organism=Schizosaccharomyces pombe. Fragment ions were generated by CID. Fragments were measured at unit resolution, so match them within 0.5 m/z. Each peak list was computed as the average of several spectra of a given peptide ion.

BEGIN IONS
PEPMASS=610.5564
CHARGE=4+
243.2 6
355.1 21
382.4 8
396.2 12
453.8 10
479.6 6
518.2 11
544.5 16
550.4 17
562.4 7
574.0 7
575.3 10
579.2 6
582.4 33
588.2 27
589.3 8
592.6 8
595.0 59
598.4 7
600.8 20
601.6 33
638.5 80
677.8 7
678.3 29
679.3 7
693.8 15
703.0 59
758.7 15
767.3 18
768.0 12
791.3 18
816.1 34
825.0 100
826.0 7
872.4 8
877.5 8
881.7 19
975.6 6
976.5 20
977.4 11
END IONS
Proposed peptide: TKYDVAIDEESPRPGLQTYEK
Assignment confidence: good, 90%
Modifications: none | Intensity explained: 65% | Source protein: Hexokinase-1 (hxk1, Q09756) | Protein's organism: Schizosaccharomyces pombe | Order taken from the database: T1-A6, P12-K21
Ion assignments:
  396.2 b7^2
  453.8 b8^2
  518.2 b9^2
  550.4 y14^3
  574.0 b10-H2O^2
  588.2 y15^3
  595.0 y10^2
  638.5 y11^2
  678.3 b6
  679.3 b6+i
  703.0 y12^2
  767.3 y13^2
  791.3 b7
  816.1 y14-H2O^2
  825.0 y14^2
  872.4 y15-H2O^2
  877.5 b16-H2O^2
  881.7 y15^2